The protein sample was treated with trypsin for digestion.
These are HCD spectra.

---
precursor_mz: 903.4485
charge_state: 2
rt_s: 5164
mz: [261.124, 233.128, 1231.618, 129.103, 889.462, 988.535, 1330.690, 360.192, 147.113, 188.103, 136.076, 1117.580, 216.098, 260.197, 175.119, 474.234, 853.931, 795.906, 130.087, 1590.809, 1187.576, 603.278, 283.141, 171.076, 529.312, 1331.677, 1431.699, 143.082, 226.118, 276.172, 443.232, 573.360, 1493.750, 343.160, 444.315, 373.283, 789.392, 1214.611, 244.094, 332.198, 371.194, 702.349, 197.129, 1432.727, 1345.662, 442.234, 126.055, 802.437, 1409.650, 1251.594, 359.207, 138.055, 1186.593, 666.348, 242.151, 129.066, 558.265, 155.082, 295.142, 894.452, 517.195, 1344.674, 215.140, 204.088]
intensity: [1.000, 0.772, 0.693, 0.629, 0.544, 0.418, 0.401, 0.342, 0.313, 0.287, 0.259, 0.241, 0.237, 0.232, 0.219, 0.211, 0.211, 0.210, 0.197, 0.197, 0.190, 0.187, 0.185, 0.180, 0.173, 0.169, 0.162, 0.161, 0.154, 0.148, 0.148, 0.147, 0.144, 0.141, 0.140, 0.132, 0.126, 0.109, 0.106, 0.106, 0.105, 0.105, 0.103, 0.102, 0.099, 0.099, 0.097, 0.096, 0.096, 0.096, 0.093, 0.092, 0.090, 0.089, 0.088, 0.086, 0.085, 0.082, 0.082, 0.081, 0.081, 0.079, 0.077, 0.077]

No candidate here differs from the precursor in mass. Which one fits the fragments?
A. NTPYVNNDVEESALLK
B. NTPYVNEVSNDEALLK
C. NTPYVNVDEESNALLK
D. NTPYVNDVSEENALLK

The answer is B.

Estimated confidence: 0.99
Peaks accounted for:
- 147.113: y1 +K
- 260.197: y2 +L
- 373.283: y3 +L
- 444.315: y4 +A
- 573.360: y5 +E
- 802.437: y7 +ND
- 889.462: y8 +S
- 988.535: y9 +V
- 1117.580: y10 +E
- 1231.618: y11 +N
- 1330.690: y12 +V
- 1493.750: y13 +Y
- 1590.809: y14 +P
- 795.906: y14++
- 216.098: b2 +NT
- 129.103: y1-H2O
- 130.087: y1-NH3
- 295.142: b3-H2O
- 188.103: a2
- 894.452: prec-H2O++
- 233.128: internal-PY-CO
- 244.094: internal-NE
- 261.124: internal-PY
- 343.160: internal-VNE
- 360.192: internal-PYV
- 442.234: internal-VNEV
- 474.234: internal-PYVN
- 603.278: internal-PYVNE
- 702.349: internal-PYVNEV
- 136.076: Y immonium